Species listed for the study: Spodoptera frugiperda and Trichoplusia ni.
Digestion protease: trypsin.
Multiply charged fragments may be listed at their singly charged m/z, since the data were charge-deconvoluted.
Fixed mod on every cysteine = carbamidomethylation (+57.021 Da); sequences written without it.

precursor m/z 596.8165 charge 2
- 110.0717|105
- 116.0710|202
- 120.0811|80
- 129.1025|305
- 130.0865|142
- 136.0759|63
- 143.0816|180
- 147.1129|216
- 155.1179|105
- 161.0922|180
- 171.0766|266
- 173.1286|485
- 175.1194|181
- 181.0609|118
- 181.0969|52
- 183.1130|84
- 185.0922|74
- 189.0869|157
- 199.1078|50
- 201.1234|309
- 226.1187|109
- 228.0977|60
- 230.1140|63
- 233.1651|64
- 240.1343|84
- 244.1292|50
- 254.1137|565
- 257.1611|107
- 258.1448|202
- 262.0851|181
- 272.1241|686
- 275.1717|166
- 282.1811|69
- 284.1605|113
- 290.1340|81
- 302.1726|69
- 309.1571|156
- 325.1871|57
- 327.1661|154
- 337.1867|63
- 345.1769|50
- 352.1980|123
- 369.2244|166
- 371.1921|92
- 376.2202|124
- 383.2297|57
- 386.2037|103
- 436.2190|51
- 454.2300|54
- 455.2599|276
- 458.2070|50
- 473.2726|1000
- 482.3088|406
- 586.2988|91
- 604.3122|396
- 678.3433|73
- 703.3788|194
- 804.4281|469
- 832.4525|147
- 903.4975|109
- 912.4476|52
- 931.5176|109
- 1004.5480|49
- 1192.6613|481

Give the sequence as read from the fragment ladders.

The precursor's neutral mass is 1191.618 Da, given m/z 596.8165 and charge 2+.

y ladder as read from the C-terminus, with water plus a proton (19.018) as the base:
y1 147.1129: +128.0951 = K
y2 275.1717: +128.0588 = Q
y3 376.2202: +101.0485 = T
y4 473.2726: +97.0524 = P
y5 604.3122: +131.0396 = M
y6 703.3788: +99.0666 = V
y7 804.4281: +101.0493 = T
y8 903.4975: +99.0694 = V
y9 1004.5480: +101.0505 = T
Remaining mass between the last y ion and MH+: 188.08 = tentatively G + M, or S + T, order unknown

Stepping through the b ions from the N-terminus, beginning from a proton (1.007):
b2 189.0869: +188.0796 = tentatively G + M, or S + T, order unknown
b3 290.1340: +101.0471 = T

The steps fix [188.0796 Da]TVTVMPTQK, where a mass stands for residues that they leave open.

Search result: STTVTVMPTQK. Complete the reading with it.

- ST: calculated 188.080, observed 188.0796
Peptide mass: 1191.617 Da (calculated).

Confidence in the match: almost certain
Interpreted peaks:
ion	m/z
y1	147.1129
y2	275.1717
y3	376.2202
y4	473.2726
y5	604.3122
y6	703.3788
y6(2+)	352.1980
y7	804.4281
y8	903.4975
y9	1004.5480
b2	189.0869
b3	290.1340
y1-H2O	129.1025
y1-NH3	130.0865
y2-H2O	257.1611
y2-NH3	258.1448
y4-H2O	455.2599
y5-H2O	586.2988
b2-H2O	171.0766
b3-H2O	272.1241
b4-H2O	371.1921
a2	161.0922
int TV-CO	173.1286
int PT-H2O	181.0969
int TV-H2O	183.1130
int PT	199.1078
int TV	201.1234
int TQ	230.1140
int TTV-H2O	284.1605
int TTV	302.1726
int PTQ-H2O	309.1571
int PTQ	327.1661
int MPTQ	458.2070